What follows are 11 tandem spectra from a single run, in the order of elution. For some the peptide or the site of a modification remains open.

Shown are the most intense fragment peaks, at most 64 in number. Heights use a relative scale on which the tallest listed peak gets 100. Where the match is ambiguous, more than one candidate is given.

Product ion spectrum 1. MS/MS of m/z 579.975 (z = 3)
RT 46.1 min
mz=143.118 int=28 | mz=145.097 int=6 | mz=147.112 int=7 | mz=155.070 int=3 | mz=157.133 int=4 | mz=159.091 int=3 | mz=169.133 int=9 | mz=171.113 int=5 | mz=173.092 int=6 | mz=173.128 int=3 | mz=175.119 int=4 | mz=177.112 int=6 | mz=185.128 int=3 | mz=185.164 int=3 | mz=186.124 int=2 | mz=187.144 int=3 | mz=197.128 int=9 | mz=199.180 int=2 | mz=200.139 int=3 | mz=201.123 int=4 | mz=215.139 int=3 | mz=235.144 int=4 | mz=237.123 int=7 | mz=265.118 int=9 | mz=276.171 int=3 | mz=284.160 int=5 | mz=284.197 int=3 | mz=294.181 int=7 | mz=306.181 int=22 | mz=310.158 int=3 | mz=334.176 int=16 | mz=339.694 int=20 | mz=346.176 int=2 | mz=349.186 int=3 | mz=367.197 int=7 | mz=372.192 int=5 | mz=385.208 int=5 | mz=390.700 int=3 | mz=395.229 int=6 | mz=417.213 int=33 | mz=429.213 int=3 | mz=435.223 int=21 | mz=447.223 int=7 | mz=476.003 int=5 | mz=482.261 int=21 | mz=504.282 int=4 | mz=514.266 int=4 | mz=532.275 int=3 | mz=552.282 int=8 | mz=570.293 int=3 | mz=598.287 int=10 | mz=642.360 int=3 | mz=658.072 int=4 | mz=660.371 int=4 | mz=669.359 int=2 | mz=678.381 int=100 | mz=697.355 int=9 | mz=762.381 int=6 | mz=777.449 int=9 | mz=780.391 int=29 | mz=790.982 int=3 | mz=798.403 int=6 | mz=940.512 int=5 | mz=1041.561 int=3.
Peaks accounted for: 678.38 y6; 417.21 b3-H2O; 780.39 b6-H2O; 143.12 a1; 306.18 a2; 482.26 y4; 435.22 b3; 339.69 y6++; 334.18 b2; 598.29 b4; 697.36 b5; 777.45 y7; 197.13 int(VP); 265.12 int(YT); 169.13 int(VP-CO); 237.12 int(YT-CO); 294.18 y2; 147.11 y1; 395.23 y3; 798.40 b6; 284.16 int(PVS); 940.51 y8; 171.11 b1; 385.21 int(PVST); 660.37 y6-H2O; 201.12 int(VT); 173.13 int(VT-CO); 532.28 int(PVSTF); 276.17 y2-H2O; 1041.56 y9; 570.29 a4; 669.36 a5
Top hit: [Carbamidomethyl]-LYTYVTYVPVSTFK
How sure: 0.90
Species: Drosophila melanogaster
Neutral mass: 1736.903 Da

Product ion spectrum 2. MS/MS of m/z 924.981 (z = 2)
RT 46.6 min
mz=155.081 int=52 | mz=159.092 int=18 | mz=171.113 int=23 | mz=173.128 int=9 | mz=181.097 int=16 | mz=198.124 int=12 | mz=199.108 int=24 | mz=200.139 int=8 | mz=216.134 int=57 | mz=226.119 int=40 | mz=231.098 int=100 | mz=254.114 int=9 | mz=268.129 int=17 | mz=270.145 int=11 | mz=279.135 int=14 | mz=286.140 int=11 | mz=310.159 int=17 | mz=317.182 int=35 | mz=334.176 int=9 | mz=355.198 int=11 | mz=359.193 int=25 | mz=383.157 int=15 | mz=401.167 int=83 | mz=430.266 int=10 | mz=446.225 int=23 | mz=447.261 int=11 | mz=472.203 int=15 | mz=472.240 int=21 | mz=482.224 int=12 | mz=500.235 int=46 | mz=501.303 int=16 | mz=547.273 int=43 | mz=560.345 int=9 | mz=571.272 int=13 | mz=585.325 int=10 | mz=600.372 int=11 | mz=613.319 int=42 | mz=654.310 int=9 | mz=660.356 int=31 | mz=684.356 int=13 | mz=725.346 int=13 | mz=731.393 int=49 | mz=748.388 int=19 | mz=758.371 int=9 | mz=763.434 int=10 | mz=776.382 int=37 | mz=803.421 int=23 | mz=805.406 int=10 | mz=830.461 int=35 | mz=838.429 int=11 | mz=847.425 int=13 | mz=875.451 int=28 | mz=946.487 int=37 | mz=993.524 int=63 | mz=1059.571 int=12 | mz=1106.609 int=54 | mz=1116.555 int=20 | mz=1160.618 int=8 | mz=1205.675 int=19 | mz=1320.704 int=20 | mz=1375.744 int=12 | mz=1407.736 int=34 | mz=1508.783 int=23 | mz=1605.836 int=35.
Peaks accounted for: 231.10 y2; 401.17 int(PTSD); 993.52 y9; 216.13 a3; 1106.61 y10; 155.08 b2-H2O; 731.39 y7; 500.24 int(PTSDV); 547.27 y5; 613.32 int(PTSDVL); 226.12 b3-H2O; 317.18 int(TSK); 1605.84 y15; 830.46 y8; 1407.74 y13; 660.36 y6; 359.19 y3; 199.11 int(PT); 171.11 int(VA); 446.23 y4; 1508.78 y14; 803.42 y15++; 1320.70 y12; 1205.68 y11; 268.13 int(PTS-H2O); 181.10 int(PT-H2O); 725.35 b8-H2O; 270.15 int(TAP); 286.14 int(PTS); 447.26 int(LYVA); 838.43 b9-H2O; 430.27 int(LTSK); 334.18 int(YVA)
Top hit: ATAPTSDVLYVALTSKPD
How sure: 0.99
Neutral mass: 1847.947 Da

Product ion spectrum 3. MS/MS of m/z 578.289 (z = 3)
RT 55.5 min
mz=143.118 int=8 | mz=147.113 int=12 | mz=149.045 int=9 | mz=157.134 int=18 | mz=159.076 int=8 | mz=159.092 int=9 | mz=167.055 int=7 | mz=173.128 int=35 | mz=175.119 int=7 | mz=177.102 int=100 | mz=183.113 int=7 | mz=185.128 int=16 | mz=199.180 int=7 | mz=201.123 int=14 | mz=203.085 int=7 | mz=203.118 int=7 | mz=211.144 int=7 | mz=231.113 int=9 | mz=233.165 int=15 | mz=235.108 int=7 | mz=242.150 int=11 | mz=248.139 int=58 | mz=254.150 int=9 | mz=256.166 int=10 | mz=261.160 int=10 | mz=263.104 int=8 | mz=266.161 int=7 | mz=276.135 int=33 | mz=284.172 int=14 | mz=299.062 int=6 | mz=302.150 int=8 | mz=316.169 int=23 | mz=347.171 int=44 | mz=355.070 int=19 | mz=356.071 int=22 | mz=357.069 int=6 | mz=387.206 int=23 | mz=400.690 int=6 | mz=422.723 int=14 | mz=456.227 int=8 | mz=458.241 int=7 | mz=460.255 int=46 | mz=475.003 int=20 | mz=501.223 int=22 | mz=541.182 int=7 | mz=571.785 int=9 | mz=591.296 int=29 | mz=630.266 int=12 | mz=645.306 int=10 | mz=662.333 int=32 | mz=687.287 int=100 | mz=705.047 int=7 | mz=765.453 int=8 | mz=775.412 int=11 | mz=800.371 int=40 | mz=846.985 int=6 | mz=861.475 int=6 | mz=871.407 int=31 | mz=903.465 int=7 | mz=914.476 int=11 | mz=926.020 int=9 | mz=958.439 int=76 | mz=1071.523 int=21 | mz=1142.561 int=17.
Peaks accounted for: 177.10 a1; 687.29 y6; 958.44 y9; 248.14 a2; 460.26 b4; 347.17 b3; 800.37 y7; 173.13 int(IS-CO); 276.14 b2; 662.33 b6; 871.41 y8; 591.30 b5; 316.17 int(ALM); 387.21 int(AALM); 501.22 y4; 1071.52 y10; 157.13 int(AL-CO); 1142.56 y11; 185.13 int(AL); 201.12 int(IS); 284.17 y2; 147.11 y1; 630.27 y5; 775.41 b7; 242.15 int(AIG); 256.17 int(AAL); 571.79 y11++; 159.08 int(SA); 266.16 y2-H2O; 183.11 int(IS-H2O); 203.09 int(MA); 400.69 y7++
Top hit: [Carbamidomethyl]-FAALMAISAIGEGC[Carbamidomethyl]HK
How sure: 0.75
Neutral mass: 1731.845 Da

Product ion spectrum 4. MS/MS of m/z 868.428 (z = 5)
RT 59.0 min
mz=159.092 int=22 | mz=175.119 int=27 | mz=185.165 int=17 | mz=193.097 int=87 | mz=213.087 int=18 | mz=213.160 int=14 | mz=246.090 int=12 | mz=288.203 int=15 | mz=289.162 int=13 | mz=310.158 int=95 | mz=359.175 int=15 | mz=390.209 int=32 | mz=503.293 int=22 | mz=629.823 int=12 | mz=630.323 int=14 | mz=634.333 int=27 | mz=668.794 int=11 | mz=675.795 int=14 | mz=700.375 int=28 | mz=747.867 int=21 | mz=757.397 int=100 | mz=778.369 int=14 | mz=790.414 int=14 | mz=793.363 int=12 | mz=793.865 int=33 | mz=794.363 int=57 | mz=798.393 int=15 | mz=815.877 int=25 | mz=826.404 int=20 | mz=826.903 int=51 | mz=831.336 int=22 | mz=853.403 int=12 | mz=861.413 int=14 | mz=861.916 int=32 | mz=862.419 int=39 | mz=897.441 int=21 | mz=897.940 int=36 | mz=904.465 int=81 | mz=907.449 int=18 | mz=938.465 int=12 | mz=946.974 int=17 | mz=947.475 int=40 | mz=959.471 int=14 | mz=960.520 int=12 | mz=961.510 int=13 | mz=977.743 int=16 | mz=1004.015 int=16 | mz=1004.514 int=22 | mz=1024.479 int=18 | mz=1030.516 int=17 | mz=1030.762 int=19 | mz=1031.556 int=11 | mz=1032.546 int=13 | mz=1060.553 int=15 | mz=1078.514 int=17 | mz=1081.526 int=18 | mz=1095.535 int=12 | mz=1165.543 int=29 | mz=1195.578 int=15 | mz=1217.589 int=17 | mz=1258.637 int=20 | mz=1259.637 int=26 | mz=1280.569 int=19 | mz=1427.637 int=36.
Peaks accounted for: 193.10 a1; 794.36 y7; 1427.64 y13; 390.21 y4; 1165.54 y11; 175.12 y1; 634.33 y6; 503.29 y5; 826.40 y15-NH3++; 1024.48 y18++; 907.45 y8; 778.37 y14++; 861.41 b15++; 289.16 y3
Top hit: [Carbamidomethyl]-YPDPLIHANDSVQVDIASGKITDYIKFDSGNLC[Carbamidomethyl]MITGGR
How sure: 0.30
Other candidates: YPDPLIH[Carbamidomethyl]ANDSVQVDIASGKITDYIKFDSGNLC[Carbamidomethyl]MITGGR (confidence 0.05)
Too few site-determining ions to place the modification firmly.
Neutral mass: 4337.104 Da

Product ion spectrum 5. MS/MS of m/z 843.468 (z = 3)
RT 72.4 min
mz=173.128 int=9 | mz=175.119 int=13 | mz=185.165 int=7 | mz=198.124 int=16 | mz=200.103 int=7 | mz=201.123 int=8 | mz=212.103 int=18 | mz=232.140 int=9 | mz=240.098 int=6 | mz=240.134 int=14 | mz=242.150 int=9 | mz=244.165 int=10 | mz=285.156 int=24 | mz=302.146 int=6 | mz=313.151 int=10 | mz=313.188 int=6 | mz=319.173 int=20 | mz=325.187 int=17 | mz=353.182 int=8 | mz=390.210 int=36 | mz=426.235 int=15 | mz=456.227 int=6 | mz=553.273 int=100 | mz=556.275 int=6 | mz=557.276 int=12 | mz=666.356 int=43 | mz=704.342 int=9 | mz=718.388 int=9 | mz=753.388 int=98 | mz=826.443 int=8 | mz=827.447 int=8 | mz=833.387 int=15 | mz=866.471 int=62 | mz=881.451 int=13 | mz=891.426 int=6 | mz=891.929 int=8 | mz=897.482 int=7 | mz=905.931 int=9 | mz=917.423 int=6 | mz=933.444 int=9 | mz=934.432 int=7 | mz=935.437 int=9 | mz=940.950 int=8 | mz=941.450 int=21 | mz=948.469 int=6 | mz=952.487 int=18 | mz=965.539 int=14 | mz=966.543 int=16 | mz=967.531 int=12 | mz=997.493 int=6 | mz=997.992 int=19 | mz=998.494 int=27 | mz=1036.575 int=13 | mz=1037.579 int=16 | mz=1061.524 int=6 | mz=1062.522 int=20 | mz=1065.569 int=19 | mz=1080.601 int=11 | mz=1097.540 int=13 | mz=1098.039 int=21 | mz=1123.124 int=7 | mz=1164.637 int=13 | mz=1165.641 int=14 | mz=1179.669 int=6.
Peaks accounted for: 285.16 b2; 1065.57 y9; 952.49 y8; 1165.64 y10 isotope; 881.45 y7; 1164.64 y10; 244.17 y2; 718.39 y6
Top hit: [Carbamidomethyl]-LNPNDTKVLAQLVIAYAQFQPK
How sure: 0.40
Neutral mass: 2527.382 Da

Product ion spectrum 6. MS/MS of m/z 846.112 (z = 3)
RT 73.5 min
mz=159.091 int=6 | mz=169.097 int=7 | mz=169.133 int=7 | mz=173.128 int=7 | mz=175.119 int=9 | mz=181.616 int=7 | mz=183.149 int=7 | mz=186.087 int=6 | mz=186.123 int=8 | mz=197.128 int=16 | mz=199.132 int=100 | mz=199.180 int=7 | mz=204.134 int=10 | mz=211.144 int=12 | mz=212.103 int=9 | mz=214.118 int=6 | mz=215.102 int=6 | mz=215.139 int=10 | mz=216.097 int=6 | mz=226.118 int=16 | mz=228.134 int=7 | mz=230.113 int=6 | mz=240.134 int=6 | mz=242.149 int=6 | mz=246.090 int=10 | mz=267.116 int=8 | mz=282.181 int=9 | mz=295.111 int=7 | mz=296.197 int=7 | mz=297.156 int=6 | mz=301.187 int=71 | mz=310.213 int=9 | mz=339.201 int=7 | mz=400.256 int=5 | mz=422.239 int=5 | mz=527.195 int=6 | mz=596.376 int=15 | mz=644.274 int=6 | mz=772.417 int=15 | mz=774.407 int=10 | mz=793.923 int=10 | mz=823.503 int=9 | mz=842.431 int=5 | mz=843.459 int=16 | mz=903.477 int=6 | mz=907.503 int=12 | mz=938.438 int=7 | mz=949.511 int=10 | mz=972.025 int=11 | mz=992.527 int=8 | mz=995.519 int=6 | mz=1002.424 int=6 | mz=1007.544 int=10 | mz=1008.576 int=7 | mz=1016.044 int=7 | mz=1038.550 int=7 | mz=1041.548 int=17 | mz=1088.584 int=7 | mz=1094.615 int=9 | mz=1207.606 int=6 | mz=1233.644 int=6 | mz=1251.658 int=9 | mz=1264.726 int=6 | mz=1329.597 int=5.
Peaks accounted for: 301.19 y3; 596.38 y6; 204.13 y2; 310.21 int(LPV); 823.50 y8; 186.12 y2-H2O; 267.12 a2; 1008.58 y10; 295.11 b2; 296.20 int(PVV); 644.27 b5; 527.20 b4-H2O; 1002.42 b8; 1329.60 b11; 400.26 y4
Top hit: MYSYVTQELVDVVNANLPVVPGK selected as M+1
How sure: 0.90
Neutral mass: 2535.314 Da (M+1 peak)

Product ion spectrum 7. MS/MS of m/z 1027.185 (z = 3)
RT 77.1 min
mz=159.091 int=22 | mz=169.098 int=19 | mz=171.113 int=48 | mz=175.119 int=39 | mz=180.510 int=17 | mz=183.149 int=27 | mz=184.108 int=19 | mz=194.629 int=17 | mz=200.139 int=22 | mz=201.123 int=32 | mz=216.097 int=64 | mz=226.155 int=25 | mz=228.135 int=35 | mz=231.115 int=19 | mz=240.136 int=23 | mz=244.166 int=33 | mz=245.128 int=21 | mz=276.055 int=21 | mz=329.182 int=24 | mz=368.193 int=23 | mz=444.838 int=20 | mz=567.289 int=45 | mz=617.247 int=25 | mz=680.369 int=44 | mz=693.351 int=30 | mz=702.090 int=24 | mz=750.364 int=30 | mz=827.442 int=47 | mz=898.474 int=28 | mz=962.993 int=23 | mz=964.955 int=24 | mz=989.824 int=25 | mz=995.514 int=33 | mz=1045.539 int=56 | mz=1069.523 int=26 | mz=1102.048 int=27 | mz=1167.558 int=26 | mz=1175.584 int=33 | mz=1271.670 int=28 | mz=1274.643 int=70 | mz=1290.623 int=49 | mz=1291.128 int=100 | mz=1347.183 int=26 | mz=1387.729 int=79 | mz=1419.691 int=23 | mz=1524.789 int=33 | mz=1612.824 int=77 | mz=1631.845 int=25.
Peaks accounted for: 1291.13 b23-H2O++; 1387.73 y12; 1274.64 y11; 216.10 int(SQ); 1045.54 y9; 1290.62 y22++; 171.11 b2; 827.44 y7; 567.29 y5; 680.37 y6; 175.12 y1; 1175.58 y20++; 1524.79 y13; 201.12 int(LS); 898.47 y8; 1102.05 y19++; 1347.18 y23++; 329.18 int(LSQ); 368.19 b4-H2O; 240.14 b3-H2O
Top hit: GLSQLTEFNNYSISHLTQFAFLSAAYR selected as M+1
How sure: 0.99
Neutral mass: 3078.533 Da (M+1 peak)

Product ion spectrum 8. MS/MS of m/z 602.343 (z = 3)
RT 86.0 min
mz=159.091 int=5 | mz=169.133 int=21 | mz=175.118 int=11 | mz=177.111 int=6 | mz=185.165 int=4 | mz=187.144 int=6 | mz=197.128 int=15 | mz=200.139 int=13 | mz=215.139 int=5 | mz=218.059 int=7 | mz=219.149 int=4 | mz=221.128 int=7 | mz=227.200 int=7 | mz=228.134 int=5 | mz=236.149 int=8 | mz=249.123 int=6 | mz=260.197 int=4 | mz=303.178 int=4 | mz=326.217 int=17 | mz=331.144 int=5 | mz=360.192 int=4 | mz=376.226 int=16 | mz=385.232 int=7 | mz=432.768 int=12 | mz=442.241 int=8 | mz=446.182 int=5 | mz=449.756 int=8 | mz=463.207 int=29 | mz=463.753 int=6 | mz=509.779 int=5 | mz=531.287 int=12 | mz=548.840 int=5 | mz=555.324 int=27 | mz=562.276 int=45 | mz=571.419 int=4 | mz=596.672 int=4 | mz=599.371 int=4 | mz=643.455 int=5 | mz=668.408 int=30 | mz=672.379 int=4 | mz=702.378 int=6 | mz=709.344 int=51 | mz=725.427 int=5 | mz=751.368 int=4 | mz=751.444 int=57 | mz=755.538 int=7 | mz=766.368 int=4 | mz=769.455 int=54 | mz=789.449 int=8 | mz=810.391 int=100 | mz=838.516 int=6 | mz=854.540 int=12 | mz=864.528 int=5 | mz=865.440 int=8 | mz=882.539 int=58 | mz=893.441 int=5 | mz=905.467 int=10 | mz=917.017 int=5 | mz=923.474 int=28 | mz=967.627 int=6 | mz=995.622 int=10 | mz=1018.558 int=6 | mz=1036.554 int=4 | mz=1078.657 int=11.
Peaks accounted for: 810.39 y6; 882.54 b7; 751.44 b6-H2O; 769.46 b6; 709.34 y5; 562.28 y4; 668.41 b5; 463.21 y3; 923.47 y7; 555.32 b4; 376.23 b6-H2O++; 197.13 int(LT-H2O); 432.77 b7-H2O++; 854.54 a7; 175.12 y1; 1078.66 b9-H2O; 995.62 b8; 905.47 y7-H2O; 442.24 b3; 221.13 int(TF-CO); 385.23 b6++; 249.12 int(TF); 1018.56 y8-H2O; 967.63 a8; 187.14 int(LT-CO); 548.84 b9++; 864.53 b7-H2O; 215.14 int(LT); 509.78 y8-H2O++; 446.18 y3-NH3; 303.18 y2; 1036.55 y8
Top hit: [Carbamidomethyl]-RLDILTLLTFVC[Carbamidomethyl]QR
How sure: 0.50
Other candidates: RLD[Carbamidomethyl]ILTLLTFVC[Carbamidomethyl]QR (confidence 0.10)
Too few site-determining ions to place the modification firmly.
Neutral mass: 1804.007 Da

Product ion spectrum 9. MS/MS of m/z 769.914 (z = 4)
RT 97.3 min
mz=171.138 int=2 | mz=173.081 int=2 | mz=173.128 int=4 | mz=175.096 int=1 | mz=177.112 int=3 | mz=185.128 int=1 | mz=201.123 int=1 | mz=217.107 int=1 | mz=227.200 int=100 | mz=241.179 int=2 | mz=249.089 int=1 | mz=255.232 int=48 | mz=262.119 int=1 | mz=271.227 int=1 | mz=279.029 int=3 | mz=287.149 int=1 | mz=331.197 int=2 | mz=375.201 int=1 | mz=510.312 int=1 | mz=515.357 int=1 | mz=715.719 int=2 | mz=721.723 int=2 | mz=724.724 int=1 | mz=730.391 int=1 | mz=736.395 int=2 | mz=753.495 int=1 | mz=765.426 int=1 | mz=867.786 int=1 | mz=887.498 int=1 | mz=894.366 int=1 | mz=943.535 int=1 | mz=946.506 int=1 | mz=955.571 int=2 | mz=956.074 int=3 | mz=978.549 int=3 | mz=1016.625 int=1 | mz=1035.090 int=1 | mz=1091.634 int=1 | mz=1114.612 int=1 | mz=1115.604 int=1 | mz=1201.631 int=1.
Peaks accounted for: 978.55 y18++; 201.12 y2-NH3; 1035.09 y19++; 765.43 y14++; 894.37 b8; 1091.63 y20++; 1201.63 y11; 249.09 b2; 1114.61 y10
Top hit: M[Oxidation]TSDIAMQLIAILEKTVSPDKNELLSAK selected as M+1
How sure: 0.80
Other candidates: MTSDIAM[Oxidation]QLIAILEKTVSPDKNELLSAK selected as M+1 (confidence 0.10)
Too few site-determining ions to place the modification firmly.
Species: Drosophila melanogaster
Neutral mass: 3075.627 Da (M+1 peak)

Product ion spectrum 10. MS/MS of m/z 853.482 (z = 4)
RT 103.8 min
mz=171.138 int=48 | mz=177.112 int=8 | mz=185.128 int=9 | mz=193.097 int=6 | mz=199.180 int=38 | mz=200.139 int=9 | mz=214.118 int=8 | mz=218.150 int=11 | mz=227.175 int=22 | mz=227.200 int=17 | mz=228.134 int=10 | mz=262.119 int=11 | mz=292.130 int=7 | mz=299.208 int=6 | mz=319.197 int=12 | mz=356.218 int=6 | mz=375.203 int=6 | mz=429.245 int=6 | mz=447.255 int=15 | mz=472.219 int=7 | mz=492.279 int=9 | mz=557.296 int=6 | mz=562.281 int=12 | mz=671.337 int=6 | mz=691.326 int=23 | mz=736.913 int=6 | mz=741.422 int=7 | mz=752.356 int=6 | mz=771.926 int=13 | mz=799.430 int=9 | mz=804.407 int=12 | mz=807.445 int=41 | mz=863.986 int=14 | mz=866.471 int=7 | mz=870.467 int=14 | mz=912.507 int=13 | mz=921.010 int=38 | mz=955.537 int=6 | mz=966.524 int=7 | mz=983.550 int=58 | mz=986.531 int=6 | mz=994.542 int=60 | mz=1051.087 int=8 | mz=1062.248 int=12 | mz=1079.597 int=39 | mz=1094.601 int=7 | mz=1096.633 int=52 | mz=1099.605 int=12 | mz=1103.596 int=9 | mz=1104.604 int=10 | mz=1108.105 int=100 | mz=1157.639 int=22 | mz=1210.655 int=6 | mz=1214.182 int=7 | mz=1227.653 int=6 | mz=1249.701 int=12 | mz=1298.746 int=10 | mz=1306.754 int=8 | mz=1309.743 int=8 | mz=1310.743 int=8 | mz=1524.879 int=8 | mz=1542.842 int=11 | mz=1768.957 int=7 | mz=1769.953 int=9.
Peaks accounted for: 1108.11 y21++; 994.54 y18++; 983.55 b9; 1096.63 b10; 807.45 y15++; 1079.60 y20++; 921.01 y17++; 199.18 a2; 691.33 y6; 1157.64 y22++; 227.18 b2; 447.26 y4; 863.99 y16++; 912.51 b8; 771.93 y14++; 1099.61 y31+++; 804.41 y7; 319.20 y3; 562.28 y5; 1249.70 y24++; 218.15 y2; 262.12 int(FN); 1542.84 y14; 228.13 int(NL); 492.28 b9++; 799.43 b7; 185.13 int(LA); 200.14 y2-H2O; 1310.74 b13 isotope; 1309.74 b13; 1051.09 y19++; 214.12 int(VGG); 966.52 b9-NH3; 1214.18 y23++; 375.20 int(IFN); 429.25 y4-H2O; 671.34 b6; 557.30 b5; 356.22 b3
Top hit: LLENSNKLALVGGIFNLAAVLRDALIEDQTAK selected as M+1
How sure: 0.99
Species: Drosophila melanogaster
Neutral mass: 3409.899 Da (M+1 peak)

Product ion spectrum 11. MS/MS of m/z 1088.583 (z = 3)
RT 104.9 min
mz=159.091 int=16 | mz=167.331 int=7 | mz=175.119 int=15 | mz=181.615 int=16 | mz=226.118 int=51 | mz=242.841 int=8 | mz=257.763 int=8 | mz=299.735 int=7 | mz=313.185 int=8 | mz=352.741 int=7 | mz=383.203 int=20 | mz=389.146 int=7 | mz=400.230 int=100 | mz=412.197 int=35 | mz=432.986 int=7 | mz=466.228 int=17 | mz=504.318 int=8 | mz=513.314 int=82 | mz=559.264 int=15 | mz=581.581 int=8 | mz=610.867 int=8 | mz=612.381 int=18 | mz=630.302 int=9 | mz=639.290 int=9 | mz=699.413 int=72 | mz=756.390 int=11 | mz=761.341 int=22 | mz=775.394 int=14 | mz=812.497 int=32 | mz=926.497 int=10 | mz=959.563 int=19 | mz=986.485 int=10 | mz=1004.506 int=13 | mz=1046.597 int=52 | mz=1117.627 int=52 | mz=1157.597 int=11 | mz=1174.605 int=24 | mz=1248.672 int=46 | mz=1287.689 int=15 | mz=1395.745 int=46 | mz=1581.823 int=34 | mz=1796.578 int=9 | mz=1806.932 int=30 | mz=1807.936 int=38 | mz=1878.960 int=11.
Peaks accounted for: 400.23 y3; 513.31 y4; 699.41 y6; 1046.60 y9; 1117.63 y10; 226.12 int(PQ); 1248.67 y11; 1395.75 y12; 1807.94 y15 isotope; 412.20 int(PQW); 1581.82 y13; 812.50 y7; 1806.93 y15; 1174.61 b11; 761.34 int(PQWFMA); 383.20 y3-NH3; 959.56 y8; 612.38 y5; 159.09 imm(W); 1287.69 b12; 175.12 y1; 559.26 int(PQWF); 775.39 b7; 1004.51 b9; 986.49 b9-H2O
Top hit: FTIGLNETQLGIVAPQWFMASFLSVLPQR
How sure: 0.99
Species: Drosophila melanogaster
Neutral mass: 3262.727 Da

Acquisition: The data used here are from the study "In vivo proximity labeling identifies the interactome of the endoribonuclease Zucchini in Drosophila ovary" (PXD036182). Species of origin: Drosophila melanogaster. Sample conditions: material: ovary; genotype: transgenic Zucchini-TurboID; treatment: bait: Zucchini-TurboID; extract: streptavidin-enriched biotinylated peptides. Peptides were generated by digestion with trypsin. The instrument in this experiment was Orbitrap Eclipse; ions were fragmented by HCD.